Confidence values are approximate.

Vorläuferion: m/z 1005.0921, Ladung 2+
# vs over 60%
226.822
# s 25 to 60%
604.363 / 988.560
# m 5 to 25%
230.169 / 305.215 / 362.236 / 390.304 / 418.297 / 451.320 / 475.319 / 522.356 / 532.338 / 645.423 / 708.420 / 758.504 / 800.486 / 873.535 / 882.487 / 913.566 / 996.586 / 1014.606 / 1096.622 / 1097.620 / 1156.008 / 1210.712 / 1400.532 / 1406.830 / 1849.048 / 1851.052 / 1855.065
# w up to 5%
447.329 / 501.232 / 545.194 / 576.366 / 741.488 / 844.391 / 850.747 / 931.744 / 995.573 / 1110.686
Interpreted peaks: {"451.320": "y1", "522.356": "y2", "708.420": "y4", "882.487": "y6", "995.573": "y7", "1096.622": "y8", "362.236": "b1", "475.319": "b2", "604.363": "b3", "800.486": "b5", "913.566": "b6", "1014.606": "b7", "447.329": "a2", "576.366": "a3", "996.586": "precursor-NH3²⁺", "305.215": "intact tag"}
Rank 1: [+304.2071]-GIEPVITLSSGEAK[+304.2071]
Conf.: 99%
Modified residues: a TMTpro tag on the N-terminus and a TMTpro tag on K14
Precursor mass error: -0.3 ppm
Share of listed intensity explained: 32%
Bond coverage: 10 of 13
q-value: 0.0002
Measured neutral mass: 2008.170 Da
Residues the ladder does not order: P4-V5, G11-E12

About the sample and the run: The protease here was trypsin. Run on Orbitrap Fusion Lumos.